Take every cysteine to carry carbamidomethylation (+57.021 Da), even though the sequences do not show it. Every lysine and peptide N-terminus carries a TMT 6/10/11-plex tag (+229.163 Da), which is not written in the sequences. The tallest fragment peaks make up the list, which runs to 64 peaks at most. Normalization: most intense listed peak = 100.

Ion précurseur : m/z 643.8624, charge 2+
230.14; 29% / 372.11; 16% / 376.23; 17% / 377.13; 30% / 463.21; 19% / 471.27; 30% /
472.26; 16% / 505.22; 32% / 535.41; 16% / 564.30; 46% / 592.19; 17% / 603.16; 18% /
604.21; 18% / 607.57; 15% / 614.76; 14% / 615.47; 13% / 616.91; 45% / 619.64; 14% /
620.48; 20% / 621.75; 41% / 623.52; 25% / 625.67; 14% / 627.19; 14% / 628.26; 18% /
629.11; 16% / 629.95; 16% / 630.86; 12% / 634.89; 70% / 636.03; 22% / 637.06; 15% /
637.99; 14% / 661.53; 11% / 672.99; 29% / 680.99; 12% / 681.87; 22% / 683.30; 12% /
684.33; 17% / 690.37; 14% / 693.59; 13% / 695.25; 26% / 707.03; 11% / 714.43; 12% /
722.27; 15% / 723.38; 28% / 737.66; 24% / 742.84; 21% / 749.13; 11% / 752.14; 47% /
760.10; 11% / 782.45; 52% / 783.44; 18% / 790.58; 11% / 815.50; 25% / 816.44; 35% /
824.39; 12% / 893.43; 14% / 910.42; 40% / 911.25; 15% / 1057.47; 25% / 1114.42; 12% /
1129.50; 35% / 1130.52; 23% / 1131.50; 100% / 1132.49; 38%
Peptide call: FQSMTSK (prob. 0.99)
Precursor mass error: -0.3 ppm | Share of listed intensity explained: 29% | Backbone bonds with an ion: 6 of 6 | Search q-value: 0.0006
Fragment assignments: y1 (376.23), b1 (377.13), y2 (463.21), b2 (505.22), y3 or a3 (564.30), b3 (592.19), prec-18^2 (634.89), y4 (695.25), b4 (723.38), y5 (782.45), y5 isotope (783.44), b5 (824.39), y6-17 or b6-18 (893.43), y6 (910.42), y6 isotope (911.25)

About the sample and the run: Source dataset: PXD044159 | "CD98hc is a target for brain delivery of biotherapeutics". The sample was prepared from Homo sapiens. Protein digestion was performed with trypsin. Instrument: Orbitrap Fusion; fragmentation: CID. Fragment masses are of low resolution, good to about 0.5 m/z.